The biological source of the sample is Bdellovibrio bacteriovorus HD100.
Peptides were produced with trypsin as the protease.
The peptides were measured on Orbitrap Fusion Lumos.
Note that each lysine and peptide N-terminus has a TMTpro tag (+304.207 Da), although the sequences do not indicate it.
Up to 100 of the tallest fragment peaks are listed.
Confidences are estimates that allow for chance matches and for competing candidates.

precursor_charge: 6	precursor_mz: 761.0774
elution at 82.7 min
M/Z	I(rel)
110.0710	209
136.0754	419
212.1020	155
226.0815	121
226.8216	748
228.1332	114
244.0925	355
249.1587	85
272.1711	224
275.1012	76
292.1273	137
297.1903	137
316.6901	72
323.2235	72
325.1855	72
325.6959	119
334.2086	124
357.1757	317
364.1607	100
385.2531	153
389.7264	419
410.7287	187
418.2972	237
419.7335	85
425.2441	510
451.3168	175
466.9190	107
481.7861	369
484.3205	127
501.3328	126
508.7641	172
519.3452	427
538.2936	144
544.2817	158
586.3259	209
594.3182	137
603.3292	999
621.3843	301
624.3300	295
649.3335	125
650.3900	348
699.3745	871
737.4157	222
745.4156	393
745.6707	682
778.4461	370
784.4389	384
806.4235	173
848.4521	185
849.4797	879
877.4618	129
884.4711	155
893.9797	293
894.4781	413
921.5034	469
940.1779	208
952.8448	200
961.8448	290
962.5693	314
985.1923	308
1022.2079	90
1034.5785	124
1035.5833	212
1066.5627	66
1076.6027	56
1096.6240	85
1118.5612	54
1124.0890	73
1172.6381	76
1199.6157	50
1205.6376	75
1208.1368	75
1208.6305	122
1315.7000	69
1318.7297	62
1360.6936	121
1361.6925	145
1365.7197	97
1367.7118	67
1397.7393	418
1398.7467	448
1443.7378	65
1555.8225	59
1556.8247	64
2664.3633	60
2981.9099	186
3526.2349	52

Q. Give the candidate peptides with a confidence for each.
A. LTMQALNELYQPGGINVGLNHGAVAGAGIPEHLHYHVIPR (prob. 99%)

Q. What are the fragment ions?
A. 272.1711 = y2, 385.2531 = y3, 484.3205 = y4, 621.3843 = y5, 784.4389 = y6, 921.5034 = y7, 1034.5785 = y8, 586.3259 = y9++, 1397.7393 = y11, 699.3745 = y11++, 848.4521 = y15++, 1208.1368 = y23++, 418.2972 = b1, 519.3452 = b2, 650.3900 = b3, 778.4461 = b4, 849.4797 = b5, 962.5693 = b6, 1076.6027 = b7, 1205.6376 = b8, 1318.7297 = b9, 1199.6157 = y23-NH3++, 501.3328 = b2-H2O, 212.1020 = int. PGG, 228.1332 = int. GGI, 325.1855 = int. PGGI, 357.1757 = int. LNE, 364.1607 = int. PEH, 538.2936 = int. PGGINV, 110.0710 = immonium H, 136.0754 = immonium Y, 1208.6305 = y23++ 13C, 1398.7467 = y11 13C

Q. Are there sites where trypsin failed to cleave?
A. No.

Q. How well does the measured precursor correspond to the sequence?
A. A theoretical m/z of 761.0762 puts the error at +1.5 ppm.

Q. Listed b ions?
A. b1, b2, b3, b4, b5, b6, b7, b8 and b9.